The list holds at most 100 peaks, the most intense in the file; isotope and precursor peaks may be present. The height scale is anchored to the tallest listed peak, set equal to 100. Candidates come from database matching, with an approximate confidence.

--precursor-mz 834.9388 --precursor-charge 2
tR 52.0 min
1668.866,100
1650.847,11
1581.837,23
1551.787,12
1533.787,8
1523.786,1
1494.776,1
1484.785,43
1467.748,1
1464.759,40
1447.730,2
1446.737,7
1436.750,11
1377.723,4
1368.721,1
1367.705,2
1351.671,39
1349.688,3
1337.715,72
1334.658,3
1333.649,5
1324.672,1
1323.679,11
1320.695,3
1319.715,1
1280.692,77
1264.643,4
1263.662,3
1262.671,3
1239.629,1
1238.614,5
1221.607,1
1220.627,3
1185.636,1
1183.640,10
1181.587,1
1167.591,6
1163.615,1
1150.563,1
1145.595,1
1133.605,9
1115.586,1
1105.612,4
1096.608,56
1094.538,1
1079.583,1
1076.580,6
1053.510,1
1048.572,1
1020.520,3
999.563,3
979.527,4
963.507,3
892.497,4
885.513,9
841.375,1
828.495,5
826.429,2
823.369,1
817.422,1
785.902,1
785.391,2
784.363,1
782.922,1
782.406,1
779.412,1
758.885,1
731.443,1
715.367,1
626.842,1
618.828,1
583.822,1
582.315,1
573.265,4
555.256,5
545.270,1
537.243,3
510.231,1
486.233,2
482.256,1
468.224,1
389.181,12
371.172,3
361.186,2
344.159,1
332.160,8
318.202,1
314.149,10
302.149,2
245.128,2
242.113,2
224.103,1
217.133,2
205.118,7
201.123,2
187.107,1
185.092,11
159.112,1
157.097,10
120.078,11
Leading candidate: SPFGPSPNGPRSGLISV [confident]
Mass error: -0.0 ppm
Ions assigned:
y2: 205.118
y3: 318.202
y7: 731.443
y8: 828.495
y9: 885.513
y10: 999.563
y11: 1096.608
y12: 1183.640
y13: 1280.692
y14: 1337.715
y15: 1484.785
y16: 1581.837
b2: 185.092
b3: 332.160
b4: 389.181
b5: 486.233
b6: 573.265
b8: 784.363
b9: 841.375
b11: 1094.538
b14: 1351.671
b15: 1464.759
b16: 1551.787
y2-18: 187.107
y11-17: 1079.583
y14-18: 1319.715
y14-17: 1320.695
y15-17: 1467.748
b3-18: 314.149
b4-18: 371.172
b5-18: 468.224
b6-18: 555.256
b9-18: 823.369
b15-18: 1446.737
b16-18: 1533.787
a2: 157.097
a4: 361.186
a6: 545.270
a14: 1323.679
a16: 1523.786
parent-17^2: 826.429
parent: 1668.866
internal-IS: 201.123
internal-PF-28: 217.133
internal-GPS-18: 224.103
internal-GPS: 242.113
internal-PF: 245.128
internal-PFG: 302.149
F immonium: 120.078
a14 M+1: 1324.672
b15-18 M+1: 1447.730

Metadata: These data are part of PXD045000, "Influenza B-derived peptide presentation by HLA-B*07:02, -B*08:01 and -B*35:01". The biological material was derived from Homo sapiens. Conditions of this sample: strain: C1R.B*07:02; material: B-lymphoblastoid cells; genotype: transfected with HLA-B*07:02; treatment: uninfected; extract: HLA class I peptides immunopurified with W6/32 antibody; fraction: pool 2. Enzyme field: none; sample not digested. Instrument | Q Exactive.